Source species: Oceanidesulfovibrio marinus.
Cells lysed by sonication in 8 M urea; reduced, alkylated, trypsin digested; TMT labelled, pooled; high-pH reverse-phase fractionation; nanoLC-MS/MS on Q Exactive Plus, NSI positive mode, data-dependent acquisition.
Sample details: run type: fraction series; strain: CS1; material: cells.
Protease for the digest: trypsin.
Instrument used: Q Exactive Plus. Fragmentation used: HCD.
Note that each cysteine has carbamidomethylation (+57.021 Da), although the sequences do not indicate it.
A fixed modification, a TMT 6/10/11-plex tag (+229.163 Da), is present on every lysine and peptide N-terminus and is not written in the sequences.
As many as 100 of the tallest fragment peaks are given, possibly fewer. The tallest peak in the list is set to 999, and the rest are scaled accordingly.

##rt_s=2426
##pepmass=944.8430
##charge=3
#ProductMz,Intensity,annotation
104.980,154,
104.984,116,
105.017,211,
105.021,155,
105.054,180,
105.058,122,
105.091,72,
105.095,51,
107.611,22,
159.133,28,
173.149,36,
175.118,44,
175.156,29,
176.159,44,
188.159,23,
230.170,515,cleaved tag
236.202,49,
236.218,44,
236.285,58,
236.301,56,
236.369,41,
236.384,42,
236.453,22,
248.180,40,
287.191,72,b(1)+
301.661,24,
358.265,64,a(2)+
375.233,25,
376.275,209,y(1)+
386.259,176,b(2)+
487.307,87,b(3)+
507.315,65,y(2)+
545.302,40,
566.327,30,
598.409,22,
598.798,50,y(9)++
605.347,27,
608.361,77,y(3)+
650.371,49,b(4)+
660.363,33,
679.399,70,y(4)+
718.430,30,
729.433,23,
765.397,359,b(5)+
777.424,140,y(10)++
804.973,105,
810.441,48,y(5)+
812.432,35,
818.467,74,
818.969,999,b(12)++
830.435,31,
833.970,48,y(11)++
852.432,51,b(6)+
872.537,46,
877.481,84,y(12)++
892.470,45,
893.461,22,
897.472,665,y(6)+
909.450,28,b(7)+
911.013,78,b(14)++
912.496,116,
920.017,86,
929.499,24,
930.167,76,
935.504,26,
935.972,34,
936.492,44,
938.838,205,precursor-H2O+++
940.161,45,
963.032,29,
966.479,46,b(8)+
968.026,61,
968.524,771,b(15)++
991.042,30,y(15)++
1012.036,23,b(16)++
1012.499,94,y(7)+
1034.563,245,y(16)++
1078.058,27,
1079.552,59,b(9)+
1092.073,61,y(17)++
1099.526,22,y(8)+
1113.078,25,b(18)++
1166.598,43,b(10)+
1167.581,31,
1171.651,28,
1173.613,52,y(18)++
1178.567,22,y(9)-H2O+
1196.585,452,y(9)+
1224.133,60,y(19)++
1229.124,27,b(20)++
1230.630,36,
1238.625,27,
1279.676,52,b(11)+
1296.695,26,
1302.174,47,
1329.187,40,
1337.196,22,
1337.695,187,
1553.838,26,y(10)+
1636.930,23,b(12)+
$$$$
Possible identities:
1. GVTYDSGGLSLKPSN(deam)SMATMK 0.99
Modified residues: deamidation on N15; Calculated mass: 2831.5018 Da; Precursor error: +1.9 ppm; Backbone bonds with an ion: 20 of 20; Source protein: Probable cytosol aminopeptidase (pepA, A0ABX6NJZ2); Protein positions: 298-318; Species: Oceanidesulfovibrio marinus; Measured neutral mass: 2831.507 Da; Residues the ladder does not order: none